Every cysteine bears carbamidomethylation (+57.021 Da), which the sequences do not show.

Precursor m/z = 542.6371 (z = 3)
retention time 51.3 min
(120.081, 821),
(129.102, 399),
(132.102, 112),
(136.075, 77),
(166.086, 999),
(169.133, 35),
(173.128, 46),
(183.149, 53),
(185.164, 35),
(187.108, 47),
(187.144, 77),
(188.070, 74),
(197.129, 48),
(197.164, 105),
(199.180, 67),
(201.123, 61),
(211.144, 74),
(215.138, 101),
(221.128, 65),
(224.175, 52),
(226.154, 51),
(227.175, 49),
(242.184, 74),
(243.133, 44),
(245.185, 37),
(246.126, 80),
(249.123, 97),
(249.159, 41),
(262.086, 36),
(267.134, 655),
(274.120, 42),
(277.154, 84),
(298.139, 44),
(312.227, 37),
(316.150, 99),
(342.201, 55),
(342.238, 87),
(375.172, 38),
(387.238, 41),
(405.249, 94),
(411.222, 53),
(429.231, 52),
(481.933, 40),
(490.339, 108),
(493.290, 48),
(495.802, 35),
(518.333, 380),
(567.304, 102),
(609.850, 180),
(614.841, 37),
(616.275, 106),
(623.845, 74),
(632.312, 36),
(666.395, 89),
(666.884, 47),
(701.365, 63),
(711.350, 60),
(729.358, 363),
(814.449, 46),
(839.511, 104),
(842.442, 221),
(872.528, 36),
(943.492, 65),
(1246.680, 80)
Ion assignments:
166.086: y1
120.081: F immonium
267.134: y2
518.333: b4
729.358: internal-PKETCL
490.339: a4
616.275: internal-PKETC
567.304: b9(2+)
215.138: internal-IT
249.123: y2-H2O
405.249: b3
277.154: internal-LY
246.126: internal-CL-CO
1246.680: b10
136.075: Y immonium
187.144: internal-IT-CO
623.845: b10(2+)
211.144: internal-LP
242.184: b2
199.180: internal-LI-CO
183.149: internal-LP-CO
224.175: b2-H2O
226.154: internal-PK
227.175: internal-LI
197.129: internal-IT-H2O
274.120: internal-CL
387.238: b3-H2O
249.159: internal-LY-CO
375.172: internal-TCL
614.841: b10-H2O(2+)
872.528: b7
262.086: internal-TC
Putative peptide: KLYLPKETCLITF (almost certain)
Molecular formula: C77H124N16O20S
Monoisotopic mass: 1624.8899 Da
Matched intensity: 67%
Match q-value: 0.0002
Protein match: Staphylococcal nuclease domain-containing protein 1 (SND1, Q7KZF4)
Taxon: Homo sapiens
Precursor neutral mass: 1624.889 Da

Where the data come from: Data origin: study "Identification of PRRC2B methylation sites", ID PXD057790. Sample species: Homo sapiens. The sample: strain: HEK 293T; extract: chymotrypsin digest. The digesting enzyme was chymotrypsin. Run on Q Exactive, fragmented with HCD.